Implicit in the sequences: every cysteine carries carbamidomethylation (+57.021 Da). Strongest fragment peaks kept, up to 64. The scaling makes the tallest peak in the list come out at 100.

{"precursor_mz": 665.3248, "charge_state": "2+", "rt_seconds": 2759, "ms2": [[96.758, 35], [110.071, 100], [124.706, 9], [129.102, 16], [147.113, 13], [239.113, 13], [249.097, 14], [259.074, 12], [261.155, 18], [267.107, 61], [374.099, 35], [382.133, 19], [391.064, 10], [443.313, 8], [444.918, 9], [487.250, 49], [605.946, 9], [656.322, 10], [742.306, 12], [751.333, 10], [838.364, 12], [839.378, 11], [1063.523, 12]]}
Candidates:
* HEDFSVKPENK | 99%
Modified residues: none | Calculated monoisotopic mass: 1328.6361 Da | Explained intensity: 65% | Cleavages seen: 5 of 10 | Measured neutral mass: 1328.635 Da
Labelled peaks: y1 = 147.113, y2 = 261.155, y4 = 487.250, y9 = 1063.523, b2 = 267.107, b3 = 382.133, y1-H2O = 129.102, b2-H2O = 249.097, a2 = 239.113, precursor-H2O²⁺ = 656.322, Imm-H = 110.071

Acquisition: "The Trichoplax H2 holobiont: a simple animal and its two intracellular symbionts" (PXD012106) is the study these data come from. The sample originates from Trichoplax sp. H2. Experimental condition: material: whole animals. Protein cleavage by trypsin. Spectra were recorded on Q Exactive using HCD fragmentation.